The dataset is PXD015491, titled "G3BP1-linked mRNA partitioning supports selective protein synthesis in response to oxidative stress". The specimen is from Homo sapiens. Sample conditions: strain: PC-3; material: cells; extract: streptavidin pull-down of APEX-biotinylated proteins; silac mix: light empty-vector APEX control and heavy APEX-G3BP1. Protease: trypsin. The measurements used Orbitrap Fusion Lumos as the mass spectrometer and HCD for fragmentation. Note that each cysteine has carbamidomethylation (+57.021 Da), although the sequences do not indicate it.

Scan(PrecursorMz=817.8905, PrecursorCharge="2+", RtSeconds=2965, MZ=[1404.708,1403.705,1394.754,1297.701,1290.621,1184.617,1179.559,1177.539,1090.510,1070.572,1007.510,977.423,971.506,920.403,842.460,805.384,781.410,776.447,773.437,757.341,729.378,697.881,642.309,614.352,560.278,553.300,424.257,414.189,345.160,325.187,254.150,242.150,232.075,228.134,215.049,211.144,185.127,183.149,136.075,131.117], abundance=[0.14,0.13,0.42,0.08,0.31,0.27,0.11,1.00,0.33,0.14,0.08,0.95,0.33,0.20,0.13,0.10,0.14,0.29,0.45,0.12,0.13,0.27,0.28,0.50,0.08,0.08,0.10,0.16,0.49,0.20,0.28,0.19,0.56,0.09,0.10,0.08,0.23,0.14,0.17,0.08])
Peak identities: 185.127 [y1 +R[Label:13C(6)15N(4)]], 642.309 [y5], 757.341 [y6 +D], 920.403 [y7 +Y], 977.423 [y8 +G], 1090.510 [y9 +L], 1177.539 [y10 +S], 1290.621 [y11 +I], 1403.705 [y12 +L], 232.075 [b2 +AC], 345.160 [b3 +L], 136.075 [Imm-Y], 1404.708 [y12 M+1]
Rank 1: ACLISLGYDVENDR[Label:13C(6)15N(4)] (very strong)
Chemical formula: C62[13C]6H109N15[15N]4O25S
Calculated monoisotopic mass: 1633.7645 Da
Mass error: +1.2 ppm
Bonds covered: 9 of 13
Protein match: Alpha-actinin-4 (ACTN4, O43707)
Position in protein: 792-805
Stretches of unproven order: A1-C2, V10-D13